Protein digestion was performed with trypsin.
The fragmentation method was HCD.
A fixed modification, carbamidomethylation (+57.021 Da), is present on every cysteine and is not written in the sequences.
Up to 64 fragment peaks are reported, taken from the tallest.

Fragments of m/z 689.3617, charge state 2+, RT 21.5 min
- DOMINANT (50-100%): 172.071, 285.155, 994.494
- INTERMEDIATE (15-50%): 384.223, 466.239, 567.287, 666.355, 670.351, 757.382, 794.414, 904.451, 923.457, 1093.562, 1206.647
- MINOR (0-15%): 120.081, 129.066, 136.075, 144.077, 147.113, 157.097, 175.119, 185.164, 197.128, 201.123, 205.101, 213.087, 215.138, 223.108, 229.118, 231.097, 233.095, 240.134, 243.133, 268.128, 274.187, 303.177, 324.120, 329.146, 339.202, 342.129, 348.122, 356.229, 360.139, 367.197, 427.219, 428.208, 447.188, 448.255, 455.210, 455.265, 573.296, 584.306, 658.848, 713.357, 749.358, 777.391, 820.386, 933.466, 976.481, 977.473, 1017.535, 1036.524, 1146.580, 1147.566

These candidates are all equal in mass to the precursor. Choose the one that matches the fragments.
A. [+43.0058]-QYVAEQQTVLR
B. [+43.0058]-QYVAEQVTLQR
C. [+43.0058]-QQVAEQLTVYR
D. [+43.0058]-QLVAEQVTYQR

It is D, [+43.0058]-QLVAEQVTYQR. The counts of b and y ions that match are 3 for A, 4 for B, 3 for C and 15 for D.

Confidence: 99%
Peaks accounted for: Y immonium 136.075; a1 144.077; b1 172.071; y1 175.119; VT internal 201.123; b2-NH3 268.128; b2 285.155; y2 303.177; AEQ internal 329.146; a3 356.229; b3-NH3 367.197; b3 384.223; b4 455.265; y3 466.239; y4 567.287; b5 584.306; y5 666.355; y6-NH3 777.391; y6 794.414; y7 923.457; y8-H2O 976.481; y8-NH3 977.473; y8 994.494; y9 1093.562; y10 1206.647
Looks chimeric with: TMDVIAEGDPGFK (2+, m/z 690.33): y1 147.113; b2 233.095; b3 348.122; b4 447.188; y4 448.255; y8 820.386; y9 933.466; y11 1147.566